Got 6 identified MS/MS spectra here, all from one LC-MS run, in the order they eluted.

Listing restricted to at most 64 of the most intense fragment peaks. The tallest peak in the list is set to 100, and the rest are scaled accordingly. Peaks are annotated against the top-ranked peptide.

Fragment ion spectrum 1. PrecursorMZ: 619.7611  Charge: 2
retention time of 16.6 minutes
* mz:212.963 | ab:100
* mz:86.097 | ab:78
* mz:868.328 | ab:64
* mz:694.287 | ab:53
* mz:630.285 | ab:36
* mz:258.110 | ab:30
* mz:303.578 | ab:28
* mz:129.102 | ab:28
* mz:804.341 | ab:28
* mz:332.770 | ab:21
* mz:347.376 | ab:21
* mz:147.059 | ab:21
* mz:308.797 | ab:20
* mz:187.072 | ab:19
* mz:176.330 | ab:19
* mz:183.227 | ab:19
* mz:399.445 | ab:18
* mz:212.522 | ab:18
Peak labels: 86.097 L/I immonium, 868.328 y6+, 694.287 y5+, 630.285 y5-CH4SO+, 258.110 b3+, 187.072 b2+
Peptide call: EGALC[+71.0371]EENM[+15.9949]R
Certainty: 90%

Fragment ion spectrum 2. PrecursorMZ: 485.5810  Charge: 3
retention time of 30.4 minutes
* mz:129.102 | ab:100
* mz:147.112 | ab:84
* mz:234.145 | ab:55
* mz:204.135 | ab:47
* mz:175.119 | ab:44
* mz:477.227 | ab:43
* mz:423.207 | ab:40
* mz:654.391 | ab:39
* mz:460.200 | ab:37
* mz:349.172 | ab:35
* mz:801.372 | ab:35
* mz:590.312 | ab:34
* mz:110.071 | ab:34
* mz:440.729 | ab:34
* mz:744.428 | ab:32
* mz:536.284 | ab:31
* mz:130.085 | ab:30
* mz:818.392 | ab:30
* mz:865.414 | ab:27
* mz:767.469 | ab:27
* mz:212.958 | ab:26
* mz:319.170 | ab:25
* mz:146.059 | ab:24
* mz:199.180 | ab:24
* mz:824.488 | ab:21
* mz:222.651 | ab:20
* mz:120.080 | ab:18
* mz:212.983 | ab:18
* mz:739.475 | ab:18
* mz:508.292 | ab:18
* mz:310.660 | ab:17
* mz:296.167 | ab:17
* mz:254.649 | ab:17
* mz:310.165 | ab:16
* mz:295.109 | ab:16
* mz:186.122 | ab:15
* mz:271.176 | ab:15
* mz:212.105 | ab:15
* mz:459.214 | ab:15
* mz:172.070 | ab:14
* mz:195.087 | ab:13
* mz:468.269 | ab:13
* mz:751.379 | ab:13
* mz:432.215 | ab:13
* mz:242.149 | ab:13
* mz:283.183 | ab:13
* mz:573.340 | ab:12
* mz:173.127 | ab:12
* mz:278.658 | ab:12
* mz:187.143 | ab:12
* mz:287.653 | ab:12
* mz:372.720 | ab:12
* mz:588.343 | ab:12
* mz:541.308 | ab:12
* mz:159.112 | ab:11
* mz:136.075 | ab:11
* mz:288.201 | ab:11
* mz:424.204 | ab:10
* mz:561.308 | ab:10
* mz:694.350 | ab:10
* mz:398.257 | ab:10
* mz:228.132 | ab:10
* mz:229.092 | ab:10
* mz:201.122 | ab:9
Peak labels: 129.102 y1-H2O+, 147.112 y1+, 234.145 y2+, 477.227 y4+, 423.207 b3+, 460.200 y4-NH3+, 349.172 y3+, 801.372 y8-NH3+, 590.312 y5+, 536.284 b4+, 130.085 y1-NH3+, 818.392 y8+, 865.414 b8+, 319.170 b5++, 120.080 F immonium, 508.292 a4+, 310.660 b5-NH3++, 310.165 b5-H2O++, 295.109 int. FM[+15.9949], 212.105 b3++, 459.214 y4-H2O+, 172.070 int. GN, 751.379 b7+, 242.149 int. LQ, 573.340 b5-CH4SO+, 424.204 b8-H2O++, 694.350 b6+, 228.132 int. NL, 229.092 int. GGN
Peptide call: KFM[+15.9949]ITGGNLQDSK
Certainty: 99%

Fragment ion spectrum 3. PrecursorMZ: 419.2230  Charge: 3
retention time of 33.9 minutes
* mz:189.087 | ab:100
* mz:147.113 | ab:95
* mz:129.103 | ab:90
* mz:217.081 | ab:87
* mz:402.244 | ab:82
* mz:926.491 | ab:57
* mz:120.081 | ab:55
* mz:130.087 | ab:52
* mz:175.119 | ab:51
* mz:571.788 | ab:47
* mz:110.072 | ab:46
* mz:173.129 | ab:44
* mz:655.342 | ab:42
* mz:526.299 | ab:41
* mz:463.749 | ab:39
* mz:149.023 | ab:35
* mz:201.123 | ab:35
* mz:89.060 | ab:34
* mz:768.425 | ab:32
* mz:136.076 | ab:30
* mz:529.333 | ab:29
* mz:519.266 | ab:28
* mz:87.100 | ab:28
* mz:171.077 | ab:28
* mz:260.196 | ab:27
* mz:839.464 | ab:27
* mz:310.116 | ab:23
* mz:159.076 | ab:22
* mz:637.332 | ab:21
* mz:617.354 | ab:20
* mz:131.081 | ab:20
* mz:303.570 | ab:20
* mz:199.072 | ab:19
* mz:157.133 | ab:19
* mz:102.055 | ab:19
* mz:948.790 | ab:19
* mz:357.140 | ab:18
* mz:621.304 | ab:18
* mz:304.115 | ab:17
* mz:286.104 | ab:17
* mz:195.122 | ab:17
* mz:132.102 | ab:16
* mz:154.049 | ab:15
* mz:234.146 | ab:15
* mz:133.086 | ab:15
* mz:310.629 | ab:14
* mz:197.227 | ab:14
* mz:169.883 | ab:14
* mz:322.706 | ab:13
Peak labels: 147.113 y1+, 129.103 y1-H2O+, 926.491 y8+, 130.087 y1-NH3+, 571.788 y10++, 110.072 H immonium, 173.129 a2+, 655.342 y5+, 526.299 y4+, 463.749 y8++, 201.123 b2+, 768.425 y6+, 519.266 y9-H2O++, 260.196 y2+, 839.464 y7+, 637.332 y5-H2O+, 102.055 E immonium, 304.115 int. SES, 286.104 int. SES-H2O, 195.122 y3++
Peptide call: ISESALEHELK
Certainty: 99%

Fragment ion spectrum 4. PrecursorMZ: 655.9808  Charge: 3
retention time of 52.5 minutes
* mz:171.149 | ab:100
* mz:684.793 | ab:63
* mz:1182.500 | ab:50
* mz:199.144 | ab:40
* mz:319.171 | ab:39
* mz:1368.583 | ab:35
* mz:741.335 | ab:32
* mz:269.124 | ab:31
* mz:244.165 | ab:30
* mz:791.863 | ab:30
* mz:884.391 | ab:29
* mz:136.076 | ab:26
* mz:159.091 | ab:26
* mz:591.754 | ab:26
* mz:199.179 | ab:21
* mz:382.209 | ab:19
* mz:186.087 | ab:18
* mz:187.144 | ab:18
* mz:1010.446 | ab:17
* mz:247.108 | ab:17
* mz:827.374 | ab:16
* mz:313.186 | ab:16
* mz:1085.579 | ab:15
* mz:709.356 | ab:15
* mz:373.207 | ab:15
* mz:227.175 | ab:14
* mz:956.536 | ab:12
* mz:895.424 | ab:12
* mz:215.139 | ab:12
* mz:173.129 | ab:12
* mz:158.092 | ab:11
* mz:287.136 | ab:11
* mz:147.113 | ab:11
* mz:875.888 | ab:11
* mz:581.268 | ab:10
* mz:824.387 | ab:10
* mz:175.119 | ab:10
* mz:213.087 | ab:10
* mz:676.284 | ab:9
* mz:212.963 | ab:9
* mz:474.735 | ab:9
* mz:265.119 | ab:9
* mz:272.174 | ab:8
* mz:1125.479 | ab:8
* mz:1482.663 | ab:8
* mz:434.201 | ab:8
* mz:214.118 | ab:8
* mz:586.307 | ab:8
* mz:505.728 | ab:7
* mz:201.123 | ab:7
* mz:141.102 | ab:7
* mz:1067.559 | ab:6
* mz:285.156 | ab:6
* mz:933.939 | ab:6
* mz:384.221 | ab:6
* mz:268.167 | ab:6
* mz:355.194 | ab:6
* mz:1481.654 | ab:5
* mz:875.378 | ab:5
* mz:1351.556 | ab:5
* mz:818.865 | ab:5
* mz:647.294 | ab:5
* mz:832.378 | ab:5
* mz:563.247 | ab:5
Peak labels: 171.149 a2+, 684.793 y12++, 1182.500 y11+, 199.144 b2+, 319.171 y3+, 1368.583 y12+, 741.335 y13++, 269.124 int. NAT-H2O, 791.863 y14++, 884.391 y16++, 159.091 W immonium, 591.754 y11++, 186.087 int. NA, 187.144 int. TL-CO, 1010.446 y9+, 827.374 y15++, 313.186 b3+, 709.356 y6+, 895.424 y8+, 215.139 int. TL, 158.092 y1-NH3+, 287.136 int. NAT, 875.888 y16-NH3++, 581.268 y5+, 824.387 y7+, 175.119 y1+, 676.284 y12-NH3++, 1125.479 y10+, 1482.663 y13+ iso1, 434.201 y4+, 214.118 int. VN, 505.728 y9++, 285.156 int. VNA, 933.939 y17++, 384.221 b4+, 1481.654 y13+, 875.378 y16-H2O++, 1351.556 y12-NH3+, 818.865 y15-NH3++, 563.247 y10++
Peptide call: VVNATLWGDDADKFDGSR
Certainty: 99%

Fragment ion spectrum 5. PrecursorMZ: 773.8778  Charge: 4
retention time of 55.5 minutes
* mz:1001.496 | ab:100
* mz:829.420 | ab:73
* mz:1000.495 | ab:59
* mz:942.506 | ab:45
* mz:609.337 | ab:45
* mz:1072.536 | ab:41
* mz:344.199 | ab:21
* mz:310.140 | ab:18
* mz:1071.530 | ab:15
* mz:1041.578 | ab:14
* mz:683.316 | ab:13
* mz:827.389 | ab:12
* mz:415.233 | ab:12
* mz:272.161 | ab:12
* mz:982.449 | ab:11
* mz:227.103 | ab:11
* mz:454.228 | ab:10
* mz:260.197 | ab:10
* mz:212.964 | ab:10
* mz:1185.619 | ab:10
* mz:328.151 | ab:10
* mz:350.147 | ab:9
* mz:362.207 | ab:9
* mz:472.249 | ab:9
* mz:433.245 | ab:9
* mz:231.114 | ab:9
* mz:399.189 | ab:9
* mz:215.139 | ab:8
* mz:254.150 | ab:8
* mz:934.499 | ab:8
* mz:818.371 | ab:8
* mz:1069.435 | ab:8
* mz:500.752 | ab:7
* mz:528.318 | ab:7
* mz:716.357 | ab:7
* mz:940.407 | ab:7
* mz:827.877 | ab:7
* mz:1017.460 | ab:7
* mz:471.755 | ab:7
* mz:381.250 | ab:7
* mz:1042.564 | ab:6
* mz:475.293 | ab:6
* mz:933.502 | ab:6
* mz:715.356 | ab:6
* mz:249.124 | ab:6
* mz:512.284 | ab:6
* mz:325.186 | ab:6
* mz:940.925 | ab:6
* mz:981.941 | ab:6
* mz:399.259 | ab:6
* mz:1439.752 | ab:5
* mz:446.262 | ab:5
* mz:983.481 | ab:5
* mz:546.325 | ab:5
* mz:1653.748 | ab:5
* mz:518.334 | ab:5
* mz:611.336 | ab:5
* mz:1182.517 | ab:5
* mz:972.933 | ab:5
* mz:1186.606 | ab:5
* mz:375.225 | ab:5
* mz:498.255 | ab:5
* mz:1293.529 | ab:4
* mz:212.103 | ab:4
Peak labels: 829.420 y7+, 942.506 y8+, 609.337 y5+, 310.140 int. PET-H2O, 1041.578 y9+, 827.389 b16++, 272.161 b3+, 982.449 b19-H2O++ iso1, 454.228 b5-H2O+, 260.197 y2+, 328.151 int. PET, 350.147 int. DHP, 472.249 b5+, 433.245 int. VIGY, 399.189 int. PETA, 254.150 b3-H2O+, 818.371 b16-H2O++, 1017.460 b20-H2O++, 471.755 y8++, 512.284 y4+, 325.186 b4-H2O+, 981.941 b19-H2O++, 1439.752 y13+, 1653.748 b16+, 375.225 y3+, 498.255 int. PETAV
Peptide call: LGTAEIEDAM[+15.9949]ADHPSVPETAVIGYPHDIK
Certainty: 90%

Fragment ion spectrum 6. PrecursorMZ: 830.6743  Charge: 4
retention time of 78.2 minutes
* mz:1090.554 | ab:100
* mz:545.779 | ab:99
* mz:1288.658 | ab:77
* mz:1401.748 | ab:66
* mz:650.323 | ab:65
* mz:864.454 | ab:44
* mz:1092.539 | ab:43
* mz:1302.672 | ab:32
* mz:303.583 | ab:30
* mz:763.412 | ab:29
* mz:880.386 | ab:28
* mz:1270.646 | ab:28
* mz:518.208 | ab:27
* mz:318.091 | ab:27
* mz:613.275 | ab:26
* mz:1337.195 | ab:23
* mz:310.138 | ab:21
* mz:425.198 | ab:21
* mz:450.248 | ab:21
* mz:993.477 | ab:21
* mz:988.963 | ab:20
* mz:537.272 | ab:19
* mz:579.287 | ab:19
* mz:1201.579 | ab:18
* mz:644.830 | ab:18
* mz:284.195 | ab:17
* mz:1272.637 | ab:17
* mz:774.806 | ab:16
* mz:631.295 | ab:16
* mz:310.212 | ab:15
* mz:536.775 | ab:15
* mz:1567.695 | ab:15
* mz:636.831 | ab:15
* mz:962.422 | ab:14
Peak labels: 1090.554 y9+, 545.779 y9++, 1288.658 y11+, 1401.748 y26++, 650.323 y5+, 864.454 y7+, 763.412 y6+, 1270.646 y11-H2O+, 518.208 b5+, 318.091 int. DSD, 613.275 b6-H2O+, 450.248 y3+, 537.272 y9-NH3++, 579.287 y4+, 644.830 y11++, 631.295 b6+, 310.212 int. PLV, 536.775 y9-H2O++
Peptide call: TVDSDIPLVLVSGNHDVGNVPTPETIAEFQR
Certainty: 90%

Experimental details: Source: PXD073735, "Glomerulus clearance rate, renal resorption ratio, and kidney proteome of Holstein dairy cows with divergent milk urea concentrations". The analysed material came from Bos taurus. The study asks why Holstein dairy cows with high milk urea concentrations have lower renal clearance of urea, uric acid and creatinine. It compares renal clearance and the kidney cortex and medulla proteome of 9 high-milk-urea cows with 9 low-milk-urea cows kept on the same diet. Sample details: strain: German Holstein; material: kidney cortex and medulla; medium: total mixed ration, 15% crude protein. Digestion: trypsin. Mass spectrometer used: Q Exactive HF.